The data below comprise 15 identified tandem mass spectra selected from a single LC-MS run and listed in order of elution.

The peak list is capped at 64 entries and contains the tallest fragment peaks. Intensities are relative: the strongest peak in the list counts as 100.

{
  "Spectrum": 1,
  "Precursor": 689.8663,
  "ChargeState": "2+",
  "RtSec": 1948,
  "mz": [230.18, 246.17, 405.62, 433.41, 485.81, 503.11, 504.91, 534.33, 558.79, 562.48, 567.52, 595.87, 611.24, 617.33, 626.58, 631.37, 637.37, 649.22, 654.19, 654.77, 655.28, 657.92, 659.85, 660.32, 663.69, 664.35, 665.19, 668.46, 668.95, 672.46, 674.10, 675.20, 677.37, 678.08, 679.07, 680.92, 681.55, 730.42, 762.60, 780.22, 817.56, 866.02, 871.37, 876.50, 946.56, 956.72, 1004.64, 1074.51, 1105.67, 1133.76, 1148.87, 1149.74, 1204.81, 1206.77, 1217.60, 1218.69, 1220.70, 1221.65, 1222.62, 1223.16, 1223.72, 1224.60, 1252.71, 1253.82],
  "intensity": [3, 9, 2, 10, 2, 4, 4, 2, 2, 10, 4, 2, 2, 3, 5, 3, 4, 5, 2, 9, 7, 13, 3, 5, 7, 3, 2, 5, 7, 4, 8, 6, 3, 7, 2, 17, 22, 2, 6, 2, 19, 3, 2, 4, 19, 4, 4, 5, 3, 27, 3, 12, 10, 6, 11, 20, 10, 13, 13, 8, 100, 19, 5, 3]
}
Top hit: [+304.2071]-QESLNQEAR (99%)
Peaks accounted for: 1133.76 = b7+, 817.56 = y7+, 946.56 = y8+, 680.92 = precursor-H2O++, 562.48 = b2+, 1204.81 = b8+, 433.41 = b1+, 246.17 = y2+, 762.60 = b4+, 876.50 = b5+, 1004.64 = b6+, 617.33 = y5+, 631.37 = b3-H2O+, 1105.67 = a7+, 730.42 = y6+

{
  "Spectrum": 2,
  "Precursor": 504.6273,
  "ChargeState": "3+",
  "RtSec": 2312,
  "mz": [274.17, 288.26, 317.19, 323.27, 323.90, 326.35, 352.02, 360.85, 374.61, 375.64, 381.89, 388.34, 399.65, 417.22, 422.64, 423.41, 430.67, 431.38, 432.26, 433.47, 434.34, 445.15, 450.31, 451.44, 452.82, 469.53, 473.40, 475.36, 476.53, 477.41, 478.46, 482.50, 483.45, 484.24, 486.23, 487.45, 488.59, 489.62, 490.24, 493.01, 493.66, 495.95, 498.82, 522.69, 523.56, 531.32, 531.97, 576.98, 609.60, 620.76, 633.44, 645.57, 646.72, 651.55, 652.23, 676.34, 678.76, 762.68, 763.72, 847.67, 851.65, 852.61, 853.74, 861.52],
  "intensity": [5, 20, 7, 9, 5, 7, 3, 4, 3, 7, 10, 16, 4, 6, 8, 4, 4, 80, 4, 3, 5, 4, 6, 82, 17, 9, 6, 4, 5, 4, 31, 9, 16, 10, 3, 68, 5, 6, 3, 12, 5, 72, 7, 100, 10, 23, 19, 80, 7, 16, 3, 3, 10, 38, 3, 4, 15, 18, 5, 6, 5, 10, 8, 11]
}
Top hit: [+304.2071]-TANGNVEAK[+304.2071] (98%)
Peaks accounted for: 522.69 = y2+ or b8-H2O++, 451.44 = y1+, 431.38 = b6++, 495.95 = b7++, 651.55 = y3+, 531.32 = b8++, 762.68 = b5+, 861.52 = b6+, 381.89 = b5++, 763.72 = b5+ isotope

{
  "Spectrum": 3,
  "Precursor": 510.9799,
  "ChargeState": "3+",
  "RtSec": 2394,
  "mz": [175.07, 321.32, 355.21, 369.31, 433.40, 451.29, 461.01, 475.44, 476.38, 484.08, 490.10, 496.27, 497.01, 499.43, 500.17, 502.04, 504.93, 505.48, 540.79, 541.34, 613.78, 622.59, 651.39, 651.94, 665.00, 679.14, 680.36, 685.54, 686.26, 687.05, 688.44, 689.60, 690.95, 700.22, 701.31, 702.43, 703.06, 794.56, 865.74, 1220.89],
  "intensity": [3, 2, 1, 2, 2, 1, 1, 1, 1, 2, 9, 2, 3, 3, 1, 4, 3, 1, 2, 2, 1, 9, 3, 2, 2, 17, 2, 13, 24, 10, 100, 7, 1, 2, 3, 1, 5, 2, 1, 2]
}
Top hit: [+304.2071]-K[+304.2071]QTNYLR (90%)
Peaks accounted for: 679.14 = b6++, 622.59 = b5++, 175.07 = y1+, 369.31 = b1++

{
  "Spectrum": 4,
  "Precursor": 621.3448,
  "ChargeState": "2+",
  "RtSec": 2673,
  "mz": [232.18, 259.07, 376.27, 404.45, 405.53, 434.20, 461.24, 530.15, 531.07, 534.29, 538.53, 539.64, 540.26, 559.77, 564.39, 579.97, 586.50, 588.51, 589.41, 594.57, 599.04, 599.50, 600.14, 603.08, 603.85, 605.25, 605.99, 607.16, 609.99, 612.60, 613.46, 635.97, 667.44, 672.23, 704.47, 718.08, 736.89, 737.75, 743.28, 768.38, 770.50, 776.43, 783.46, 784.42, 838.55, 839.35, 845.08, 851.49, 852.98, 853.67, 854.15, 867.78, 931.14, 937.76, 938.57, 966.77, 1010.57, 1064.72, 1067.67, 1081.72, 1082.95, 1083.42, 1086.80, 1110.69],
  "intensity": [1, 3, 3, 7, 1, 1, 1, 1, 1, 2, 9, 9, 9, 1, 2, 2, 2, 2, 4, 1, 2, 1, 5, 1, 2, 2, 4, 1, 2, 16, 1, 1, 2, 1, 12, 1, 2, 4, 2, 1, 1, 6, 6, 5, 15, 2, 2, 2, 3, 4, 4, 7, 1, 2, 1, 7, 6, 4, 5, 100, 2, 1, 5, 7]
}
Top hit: [+304.2071]-VGNEYVTR (99%)
Peaks accounted for: 612.60 = precursor-H2O++, 838.55 = y7+, 704.47 = b4+, 538.53 = y4+, 867.78 = b5+, 966.77 = b6+, 404.45 = b1+, 1067.67 = b7+, 405.53 = b1+ isotope

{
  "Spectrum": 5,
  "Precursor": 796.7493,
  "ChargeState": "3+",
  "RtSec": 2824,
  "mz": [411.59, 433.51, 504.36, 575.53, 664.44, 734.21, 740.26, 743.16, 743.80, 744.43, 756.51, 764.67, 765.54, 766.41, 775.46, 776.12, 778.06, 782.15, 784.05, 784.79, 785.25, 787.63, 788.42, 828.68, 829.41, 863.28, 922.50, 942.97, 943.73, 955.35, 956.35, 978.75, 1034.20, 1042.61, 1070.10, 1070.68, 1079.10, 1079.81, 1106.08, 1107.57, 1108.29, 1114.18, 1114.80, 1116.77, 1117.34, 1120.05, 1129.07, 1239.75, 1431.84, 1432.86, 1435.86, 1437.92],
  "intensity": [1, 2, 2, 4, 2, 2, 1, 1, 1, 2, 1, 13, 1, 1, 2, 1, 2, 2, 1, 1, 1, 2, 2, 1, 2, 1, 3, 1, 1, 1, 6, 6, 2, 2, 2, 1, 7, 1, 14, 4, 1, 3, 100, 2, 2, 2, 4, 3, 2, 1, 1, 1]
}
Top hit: [+304.2071]-QAC[+57.0215]EESTEAQETLK[+304.2071]R (90%)
Peaks accounted for: 978.75 = y14++, 575.53 = y7++, 1107.57 = b14++, 922.50 = b5+, 1239.75 = b8+, 734.21 = y10++, 433.51 = b1+, 504.36 = b2+

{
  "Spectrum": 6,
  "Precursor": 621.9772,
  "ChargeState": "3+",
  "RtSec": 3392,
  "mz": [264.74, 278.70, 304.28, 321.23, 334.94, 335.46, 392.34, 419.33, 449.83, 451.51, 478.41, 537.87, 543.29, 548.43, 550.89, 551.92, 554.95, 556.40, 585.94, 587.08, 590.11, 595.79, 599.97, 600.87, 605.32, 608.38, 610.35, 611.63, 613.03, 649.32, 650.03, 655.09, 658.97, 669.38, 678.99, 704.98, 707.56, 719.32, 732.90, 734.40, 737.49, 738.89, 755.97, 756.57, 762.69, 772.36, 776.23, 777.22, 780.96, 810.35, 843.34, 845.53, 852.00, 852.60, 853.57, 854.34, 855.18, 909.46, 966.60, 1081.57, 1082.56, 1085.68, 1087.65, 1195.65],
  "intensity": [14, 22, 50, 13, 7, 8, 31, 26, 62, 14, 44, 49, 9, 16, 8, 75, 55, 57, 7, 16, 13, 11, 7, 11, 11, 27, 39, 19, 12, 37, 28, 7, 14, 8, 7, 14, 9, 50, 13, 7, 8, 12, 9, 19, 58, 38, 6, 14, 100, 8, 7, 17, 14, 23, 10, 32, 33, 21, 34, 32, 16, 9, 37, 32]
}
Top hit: [+304.2071]-GGHINDGFLTEDER (99%)
Peaks accounted for: 780.96 = b12++, 551.92 = b8++, 449.83 = b6++, 556.40 = b3+, 304.28 = y2+, 478.41 = b7++, 649.32 = y5+, 966.60 = y8+, 1195.65 = y10+, 1081.57 = y9+, 392.34 = b5++, 650.03 = b10-H2O++, 608.38 = b9++, 419.33 = y3+ or b2+, 278.70 = b3++, 909.46 = y7+, 845.53 = b13++, 1082.56 = y9+ isotope, 548.43 = y4+, 658.97 = b10++, 1085.68 = b8-NH3+, 669.38 = b4+, 335.46 = b4++, 655.09 = y11++

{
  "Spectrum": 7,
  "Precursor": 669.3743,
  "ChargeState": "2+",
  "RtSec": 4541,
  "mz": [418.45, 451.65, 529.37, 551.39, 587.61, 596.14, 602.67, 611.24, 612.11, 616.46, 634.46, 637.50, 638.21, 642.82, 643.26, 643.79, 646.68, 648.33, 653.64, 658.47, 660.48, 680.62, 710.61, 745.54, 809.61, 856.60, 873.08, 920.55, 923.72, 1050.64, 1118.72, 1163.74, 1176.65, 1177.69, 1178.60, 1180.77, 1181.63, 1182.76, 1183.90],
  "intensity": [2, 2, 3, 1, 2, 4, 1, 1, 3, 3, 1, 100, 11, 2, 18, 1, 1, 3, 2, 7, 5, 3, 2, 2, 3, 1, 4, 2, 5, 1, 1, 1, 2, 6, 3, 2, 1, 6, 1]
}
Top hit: [+304.2071]-LM[+15.9949]DELQLR (90%)
Peaks accounted for: 658.47 = y5+, 660.48 = precursor-H2O++, 529.37 = y4+, 680.62 = b3+, 809.61 = b4+, 920.55 = y7+

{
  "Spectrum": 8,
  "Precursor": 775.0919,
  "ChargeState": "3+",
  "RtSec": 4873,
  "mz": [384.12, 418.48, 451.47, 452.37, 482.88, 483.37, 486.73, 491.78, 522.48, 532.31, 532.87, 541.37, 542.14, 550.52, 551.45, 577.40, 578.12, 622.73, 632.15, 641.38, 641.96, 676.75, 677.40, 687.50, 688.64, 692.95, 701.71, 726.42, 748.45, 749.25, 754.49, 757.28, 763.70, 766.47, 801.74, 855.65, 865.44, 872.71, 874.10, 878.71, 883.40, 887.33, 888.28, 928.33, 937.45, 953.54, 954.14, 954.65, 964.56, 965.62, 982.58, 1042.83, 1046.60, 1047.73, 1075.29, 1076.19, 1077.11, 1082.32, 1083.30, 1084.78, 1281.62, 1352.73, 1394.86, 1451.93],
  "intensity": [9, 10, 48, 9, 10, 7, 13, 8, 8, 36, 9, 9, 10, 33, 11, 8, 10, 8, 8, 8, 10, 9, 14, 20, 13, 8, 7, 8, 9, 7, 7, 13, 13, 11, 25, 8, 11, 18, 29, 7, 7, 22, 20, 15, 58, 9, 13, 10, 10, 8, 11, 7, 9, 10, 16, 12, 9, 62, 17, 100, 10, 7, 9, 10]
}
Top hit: [+304.2071]-IC[+57.0215]SSETVAEAVANHVK[+304.2071] (99%)
Peaks accounted for: 937.45 = b15++, 451.47 = y1+, 550.52 = y2+, 801.74 = y4+, 687.50 = y3+, 872.71 = y5+, 928.33 = b15-H2O++, 551.45 = y2+ isotope, 982.58 = b6+, 1281.62 = b9+, 954.65 = y6-NH3+ or a6+, 418.48 = b1+, 1451.93 = b11+, 964.56 = b6-H2O+, 953.54 = y15++, 452.37 = y1+ isotope, 726.42 = b11++, 641.38 = b9++, 491.78 = b6++, 855.65 = y5-NH3+, 878.71 = b14-H2O++, 1352.73 = b10+, 1042.83 = y7+

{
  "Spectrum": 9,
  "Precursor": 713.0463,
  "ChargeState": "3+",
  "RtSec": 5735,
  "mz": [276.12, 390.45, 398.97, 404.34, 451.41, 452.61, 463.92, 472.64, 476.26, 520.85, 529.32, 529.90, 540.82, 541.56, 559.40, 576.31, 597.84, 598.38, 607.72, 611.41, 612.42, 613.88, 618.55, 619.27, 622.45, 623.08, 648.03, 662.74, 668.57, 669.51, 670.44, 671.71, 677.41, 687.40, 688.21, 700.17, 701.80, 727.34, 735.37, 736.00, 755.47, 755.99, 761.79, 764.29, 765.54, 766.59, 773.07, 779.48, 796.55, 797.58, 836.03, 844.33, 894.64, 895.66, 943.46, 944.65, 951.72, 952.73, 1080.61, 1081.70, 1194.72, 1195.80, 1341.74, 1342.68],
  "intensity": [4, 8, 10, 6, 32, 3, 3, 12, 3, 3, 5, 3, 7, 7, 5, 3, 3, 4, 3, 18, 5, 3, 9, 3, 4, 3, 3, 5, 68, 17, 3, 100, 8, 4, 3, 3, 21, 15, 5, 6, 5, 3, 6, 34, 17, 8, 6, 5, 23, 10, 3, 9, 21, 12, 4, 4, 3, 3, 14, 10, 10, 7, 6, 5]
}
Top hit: [+304.2071]-VTLFEGENFQGC[+57.0215]K[+304.2071] (99%)
Peaks accounted for: 671.71 = b9++, 668.57 = y3+, 764.29 = b11++, 451.41 = y1+, 796.55 = y4+, 894.64 = b5+, 611.41 = y2+, 765.54 = b4+, 669.51 = y3+ isotope, 1080.61 = b7+, 895.66 = b5+ isotope, 472.64 = y5++, 398.97 = y4++, 1081.70 = b7+ isotope, 797.58 = y4+ isotope, 1194.72 = b8+, 618.55 = b3+, 844.33 = b12++, 766.59 = b4+ isotope, 1195.80 = b8+ isotope, 1341.74 = b9+, 404.34 = b1+, 1342.68 = b9+ isotope, 529.32 = y6++, 612.42 = y2+ isotope, 779.48 = y4-NH3+, 943.46 = y5+, 622.45 = y8++, 452.61 = y1+ isotope, 951.72 = b6+

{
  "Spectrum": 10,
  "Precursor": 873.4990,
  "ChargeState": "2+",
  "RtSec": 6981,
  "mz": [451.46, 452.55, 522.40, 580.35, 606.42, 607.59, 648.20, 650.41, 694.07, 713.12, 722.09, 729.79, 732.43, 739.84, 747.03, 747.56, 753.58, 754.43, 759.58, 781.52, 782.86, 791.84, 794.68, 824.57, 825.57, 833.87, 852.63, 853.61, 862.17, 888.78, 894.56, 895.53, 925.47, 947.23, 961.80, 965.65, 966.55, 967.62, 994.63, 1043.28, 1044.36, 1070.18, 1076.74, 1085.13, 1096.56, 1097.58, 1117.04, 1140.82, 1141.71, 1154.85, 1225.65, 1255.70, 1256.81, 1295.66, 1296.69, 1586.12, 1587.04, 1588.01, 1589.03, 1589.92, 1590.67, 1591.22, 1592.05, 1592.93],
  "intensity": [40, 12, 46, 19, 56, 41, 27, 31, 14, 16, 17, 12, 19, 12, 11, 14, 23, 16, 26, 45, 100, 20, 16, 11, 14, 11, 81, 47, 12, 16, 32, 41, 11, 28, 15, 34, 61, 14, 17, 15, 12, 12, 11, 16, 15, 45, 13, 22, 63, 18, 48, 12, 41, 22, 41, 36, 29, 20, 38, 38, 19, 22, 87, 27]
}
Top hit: [+304.2071]-WDFVIMQAK[+304.2071] (99%)
Peaks accounted for: 852.63 = b4+, 606.42 = b2+, 853.61 = b4+ isotope, 522.40 = y2+, 781.52 = y4+, 451.46 = y1+, 965.65 = b5+, 894.56 = y5+, 650.41 = y3+, 753.58 = b3+, 1140.82 = y7+, 1295.66 = b8+, 1096.56 = b6+, 452.55 = y1+ isotope, 1255.70 = y8+, 824.57 = a4+

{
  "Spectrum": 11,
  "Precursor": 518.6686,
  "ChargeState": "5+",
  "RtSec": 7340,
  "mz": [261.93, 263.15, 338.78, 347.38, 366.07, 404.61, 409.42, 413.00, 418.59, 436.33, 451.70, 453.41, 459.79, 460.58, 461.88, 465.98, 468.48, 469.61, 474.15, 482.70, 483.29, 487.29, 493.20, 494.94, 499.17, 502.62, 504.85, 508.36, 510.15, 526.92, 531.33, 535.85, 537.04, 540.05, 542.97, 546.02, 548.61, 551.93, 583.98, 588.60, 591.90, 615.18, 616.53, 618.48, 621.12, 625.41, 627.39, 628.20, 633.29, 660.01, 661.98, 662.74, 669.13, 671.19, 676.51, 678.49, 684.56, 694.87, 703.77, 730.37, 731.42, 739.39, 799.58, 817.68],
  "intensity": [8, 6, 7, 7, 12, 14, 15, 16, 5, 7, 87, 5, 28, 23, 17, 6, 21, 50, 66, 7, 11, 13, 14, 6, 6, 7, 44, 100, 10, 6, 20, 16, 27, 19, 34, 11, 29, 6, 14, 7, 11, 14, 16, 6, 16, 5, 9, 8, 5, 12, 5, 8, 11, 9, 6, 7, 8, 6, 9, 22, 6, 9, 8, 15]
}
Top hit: [+304.2071]-YFDSFGDLSSASAIMGNAK[+304.2071] (99%)
Peaks accounted for: 451.70 = y1+, 469.61 = y6++, 548.61 = y8++, 730.37 = b3+, 468.48 = b1+, 817.68 = b4+, 583.98 = y9++, 669.13 = b9++, 627.39 = y10++, 671.19 = y11++, 261.93 = y2++, 799.58 = b4-H2O+, 731.42 = b3+ isotope

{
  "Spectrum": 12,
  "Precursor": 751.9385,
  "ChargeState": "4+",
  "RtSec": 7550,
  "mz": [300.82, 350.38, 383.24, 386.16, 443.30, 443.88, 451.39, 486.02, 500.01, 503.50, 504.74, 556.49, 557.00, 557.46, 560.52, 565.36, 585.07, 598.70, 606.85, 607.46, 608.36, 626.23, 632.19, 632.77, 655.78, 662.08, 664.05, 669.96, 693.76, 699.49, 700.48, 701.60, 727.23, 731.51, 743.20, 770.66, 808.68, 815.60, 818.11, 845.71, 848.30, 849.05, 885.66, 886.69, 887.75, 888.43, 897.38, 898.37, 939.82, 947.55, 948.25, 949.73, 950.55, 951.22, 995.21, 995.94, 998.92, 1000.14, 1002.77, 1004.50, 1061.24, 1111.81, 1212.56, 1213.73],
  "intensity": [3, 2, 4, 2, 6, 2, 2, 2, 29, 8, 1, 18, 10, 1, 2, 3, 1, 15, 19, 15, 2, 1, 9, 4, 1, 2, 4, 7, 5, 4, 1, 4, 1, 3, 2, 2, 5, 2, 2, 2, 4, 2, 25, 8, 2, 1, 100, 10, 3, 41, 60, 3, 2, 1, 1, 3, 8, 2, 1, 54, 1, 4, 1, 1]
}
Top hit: [+304.2071]-VVPVADIITPNQFEAELLSGRK[+304.2071] (99%)
Peaks accounted for: 897.38 = y13++, 1004.50 = y15++, 947.55 = y14++, 500.01 = b7++, 885.66 = b6+, 556.49 = b8++, 598.70 = y13+++, 607.46 = y2+, 632.19 = y14+++, 503.50 = b2+, 998.92 = b7+, 886.69 = b6+ isotope, 669.96 = y15+++, 1111.81 = b8+, 699.49 = b4+, 608.36 = y2+ isotope, 700.48 = b4+ isotope

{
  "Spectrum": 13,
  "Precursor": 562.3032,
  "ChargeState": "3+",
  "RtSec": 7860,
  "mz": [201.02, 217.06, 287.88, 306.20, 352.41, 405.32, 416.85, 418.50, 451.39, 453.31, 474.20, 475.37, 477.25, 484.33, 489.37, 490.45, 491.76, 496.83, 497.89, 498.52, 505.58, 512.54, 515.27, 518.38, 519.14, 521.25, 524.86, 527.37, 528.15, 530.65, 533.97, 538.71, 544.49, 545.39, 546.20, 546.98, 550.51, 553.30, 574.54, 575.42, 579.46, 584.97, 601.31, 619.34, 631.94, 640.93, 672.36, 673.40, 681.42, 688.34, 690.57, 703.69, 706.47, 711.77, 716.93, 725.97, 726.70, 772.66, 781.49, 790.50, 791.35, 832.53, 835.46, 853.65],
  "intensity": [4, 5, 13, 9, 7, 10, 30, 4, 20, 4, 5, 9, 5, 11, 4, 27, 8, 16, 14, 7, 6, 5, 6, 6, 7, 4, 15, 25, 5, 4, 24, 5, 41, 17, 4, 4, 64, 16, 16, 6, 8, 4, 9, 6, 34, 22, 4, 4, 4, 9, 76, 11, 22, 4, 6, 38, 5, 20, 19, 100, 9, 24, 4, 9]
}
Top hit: [+304.2071]-IGVEEFSTLVAES (90%)
Peaks accounted for: 790.50 = b12++, 690.57 = b10++, 725.97 = b11++, 631.94 = b9-H2O++, 490.45 = b6++, 832.53 = b5+, 533.97 = b7++, 706.47 = y7+, 640.93 = b9++, 781.49 = b12-H2O++, 574.54 = b3+, 524.86 = b7-H2O++, 703.69 = b4+, 405.32 = y4+, 306.20 = y3+, 475.37 = b2+, 853.65 = y8+, 619.34 = y6+, 518.38 = y5+, 418.50 = b1+

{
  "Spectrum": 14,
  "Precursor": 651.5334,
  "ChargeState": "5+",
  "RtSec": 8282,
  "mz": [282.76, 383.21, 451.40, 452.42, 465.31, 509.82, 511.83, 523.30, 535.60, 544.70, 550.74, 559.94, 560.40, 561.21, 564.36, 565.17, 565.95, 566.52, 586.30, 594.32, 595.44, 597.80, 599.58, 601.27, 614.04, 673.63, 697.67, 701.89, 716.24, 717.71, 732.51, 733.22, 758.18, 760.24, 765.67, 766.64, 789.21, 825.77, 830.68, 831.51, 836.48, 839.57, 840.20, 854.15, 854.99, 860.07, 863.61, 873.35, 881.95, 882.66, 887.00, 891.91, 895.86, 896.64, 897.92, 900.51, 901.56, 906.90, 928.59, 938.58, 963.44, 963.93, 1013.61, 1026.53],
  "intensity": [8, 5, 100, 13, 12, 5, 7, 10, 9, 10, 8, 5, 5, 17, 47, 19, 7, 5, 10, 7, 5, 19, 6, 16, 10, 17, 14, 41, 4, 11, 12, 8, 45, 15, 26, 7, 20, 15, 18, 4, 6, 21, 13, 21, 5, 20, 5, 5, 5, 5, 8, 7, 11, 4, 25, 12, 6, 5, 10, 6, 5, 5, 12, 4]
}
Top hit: [+304.2071]-AFELYDQDGNGYIDENELDALLK[+304.2071] (90%)
Peaks accounted for: 451.40 = y1+, 564.36 = y2+, 758.18 = b11++, 765.67 = b4+, 839.57 = b12++, 789.21 = y11++, 565.17 = y2+ isotope, 830.68 = b12-H2O++, 452.42 = y1+ isotope, 732.51 = y10++, 895.86 = b13++, 928.59 = b5+, 523.30 = b2+, 282.76 = y2++, 766.64 = b4+ isotope, 863.61 = y5+

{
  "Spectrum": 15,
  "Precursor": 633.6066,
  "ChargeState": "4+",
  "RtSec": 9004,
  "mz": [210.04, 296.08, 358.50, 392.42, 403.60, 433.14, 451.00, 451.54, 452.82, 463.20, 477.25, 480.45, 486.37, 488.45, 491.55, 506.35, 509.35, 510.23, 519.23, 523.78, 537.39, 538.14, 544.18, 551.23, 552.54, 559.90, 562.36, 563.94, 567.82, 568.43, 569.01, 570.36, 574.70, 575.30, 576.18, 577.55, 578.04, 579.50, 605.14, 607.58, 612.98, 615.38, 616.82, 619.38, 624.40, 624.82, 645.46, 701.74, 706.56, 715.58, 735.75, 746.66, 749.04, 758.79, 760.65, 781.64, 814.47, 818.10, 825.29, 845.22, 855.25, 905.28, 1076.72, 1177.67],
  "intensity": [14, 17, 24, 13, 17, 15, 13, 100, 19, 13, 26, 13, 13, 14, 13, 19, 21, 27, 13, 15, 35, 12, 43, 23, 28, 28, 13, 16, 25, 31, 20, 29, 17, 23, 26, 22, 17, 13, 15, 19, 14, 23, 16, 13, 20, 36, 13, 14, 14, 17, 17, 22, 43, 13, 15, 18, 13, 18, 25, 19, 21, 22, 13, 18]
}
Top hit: [+304.2071]-DGVSAAVIC[+57.0215]AELASFLATK[+304.2071] (90%)
Peaks accounted for: 451.54 = y1+, 749.04 = y11-H2O++, 624.82 = b10++, 552.54 = y2+, 477.25 = b2+, 825.29 = b14++, 781.64 = b13++, 1177.67 = b9+, 578.04 = y8++, 814.47 = y12++, 645.46 = b4-H2O+

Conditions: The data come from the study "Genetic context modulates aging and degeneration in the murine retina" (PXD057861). The origin of the sample is Mus musculus. Half retinas extracted in methanol:acetonitrile:water, protein pellets resolubilized, reduced, alkylated, trypsin digested, C18 cleaned, TMTpro 16-plex labelled with pooled carrier; nanoLC 180 min on Orbitrap Eclipse with FAIMS, SPS MS3 real-time search, positive mode. Conditions of this sample: material: retina; mixed conditions: nine mouse strains at 4, 12 and 18 months, both sexes, plus pooled carrier channel. The peptides come from proteins digested with trypsin. The mass spectrometer used was Orbitrap Eclipse, with CID as the fragmentation method. Fragment tolerance: 0.5 m/z.